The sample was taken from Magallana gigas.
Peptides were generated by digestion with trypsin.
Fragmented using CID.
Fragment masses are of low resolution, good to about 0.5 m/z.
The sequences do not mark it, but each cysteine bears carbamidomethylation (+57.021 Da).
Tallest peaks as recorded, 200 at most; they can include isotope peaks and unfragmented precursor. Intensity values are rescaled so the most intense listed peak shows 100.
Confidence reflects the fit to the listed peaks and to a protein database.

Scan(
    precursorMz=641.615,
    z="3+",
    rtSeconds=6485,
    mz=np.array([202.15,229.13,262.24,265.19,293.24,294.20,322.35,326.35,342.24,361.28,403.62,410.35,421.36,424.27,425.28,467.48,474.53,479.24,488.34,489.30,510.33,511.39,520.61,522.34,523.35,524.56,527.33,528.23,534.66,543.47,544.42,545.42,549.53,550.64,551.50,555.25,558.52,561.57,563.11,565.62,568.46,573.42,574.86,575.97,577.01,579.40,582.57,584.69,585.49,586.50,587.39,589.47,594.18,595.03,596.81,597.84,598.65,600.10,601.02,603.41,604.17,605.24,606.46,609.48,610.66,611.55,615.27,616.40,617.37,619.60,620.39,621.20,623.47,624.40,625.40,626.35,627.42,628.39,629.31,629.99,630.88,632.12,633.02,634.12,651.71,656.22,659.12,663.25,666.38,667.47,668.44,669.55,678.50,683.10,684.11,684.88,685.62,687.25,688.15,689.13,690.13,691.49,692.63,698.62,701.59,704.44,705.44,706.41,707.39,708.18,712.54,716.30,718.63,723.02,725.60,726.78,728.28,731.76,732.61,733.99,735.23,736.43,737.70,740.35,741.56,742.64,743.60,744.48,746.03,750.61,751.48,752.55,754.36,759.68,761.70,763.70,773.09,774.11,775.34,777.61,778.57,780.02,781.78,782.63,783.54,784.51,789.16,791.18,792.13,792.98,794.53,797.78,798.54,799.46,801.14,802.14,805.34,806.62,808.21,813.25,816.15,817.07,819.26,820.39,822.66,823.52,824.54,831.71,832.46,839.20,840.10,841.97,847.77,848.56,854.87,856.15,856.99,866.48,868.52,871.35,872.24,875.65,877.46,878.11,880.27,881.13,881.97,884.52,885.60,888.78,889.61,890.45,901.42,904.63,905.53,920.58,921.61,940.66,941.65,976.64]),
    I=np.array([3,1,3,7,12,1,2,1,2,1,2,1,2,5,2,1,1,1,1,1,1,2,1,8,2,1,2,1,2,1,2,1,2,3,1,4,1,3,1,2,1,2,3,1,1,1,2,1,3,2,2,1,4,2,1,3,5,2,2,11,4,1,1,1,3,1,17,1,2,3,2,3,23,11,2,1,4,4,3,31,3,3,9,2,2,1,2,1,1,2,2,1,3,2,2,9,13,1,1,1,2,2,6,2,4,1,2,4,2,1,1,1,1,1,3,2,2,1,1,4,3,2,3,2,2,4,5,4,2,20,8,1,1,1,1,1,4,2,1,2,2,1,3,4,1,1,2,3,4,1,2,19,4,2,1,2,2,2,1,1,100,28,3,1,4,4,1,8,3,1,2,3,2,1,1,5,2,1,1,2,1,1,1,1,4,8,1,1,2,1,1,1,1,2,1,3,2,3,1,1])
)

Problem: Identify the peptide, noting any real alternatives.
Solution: YEMMGYDTLLGSHYDK [99%]

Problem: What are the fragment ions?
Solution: {"262.24": "y2", "706.41": "y6", "684.88": "y12++", "750.61": "y13++", "816.15": "y14++", "293.24": "b2", "424.27": "b3", "555.25": "b4", "425.28": "b3 13C", "707.39": "y6 13C"}

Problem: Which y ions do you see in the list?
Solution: y2, y6, y12, y13 and y14.

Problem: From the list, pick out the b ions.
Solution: b2, b3 and b4.

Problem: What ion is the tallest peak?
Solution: m/z 816.15: y14++, the last 14 residues (MMGYDTLLGSHYDK), charge 2+.

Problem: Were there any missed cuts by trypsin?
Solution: Missed sites: 0.